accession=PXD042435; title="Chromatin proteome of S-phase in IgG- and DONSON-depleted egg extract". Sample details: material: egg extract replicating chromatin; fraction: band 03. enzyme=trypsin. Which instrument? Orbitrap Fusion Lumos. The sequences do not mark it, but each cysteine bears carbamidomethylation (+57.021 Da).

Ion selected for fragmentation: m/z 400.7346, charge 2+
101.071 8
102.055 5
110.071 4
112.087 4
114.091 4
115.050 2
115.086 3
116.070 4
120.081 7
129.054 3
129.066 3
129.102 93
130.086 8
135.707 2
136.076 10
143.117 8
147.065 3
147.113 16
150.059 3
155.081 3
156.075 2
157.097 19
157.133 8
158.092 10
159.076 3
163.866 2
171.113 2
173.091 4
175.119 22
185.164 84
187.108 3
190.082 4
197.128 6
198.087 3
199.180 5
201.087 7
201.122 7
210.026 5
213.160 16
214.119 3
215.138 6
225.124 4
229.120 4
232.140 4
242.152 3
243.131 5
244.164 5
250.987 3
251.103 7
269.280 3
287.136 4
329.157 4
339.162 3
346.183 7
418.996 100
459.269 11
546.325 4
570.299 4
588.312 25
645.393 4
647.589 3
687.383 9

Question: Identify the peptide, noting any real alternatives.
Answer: LVEINGR, high, 95%

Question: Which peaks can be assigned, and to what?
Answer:
102.055 → imm(E)
112.087 → imm(R-NH3)
158.092 → y1-NH3
175.119 → y1
185.164 → a2
213.160 → b2
232.140 → y2
329.157 → y3-NH3
346.183 → y3
459.269 → y4
570.299 → y5-H2O
588.312 → y5
687.383 → y6

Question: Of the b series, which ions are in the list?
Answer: b2.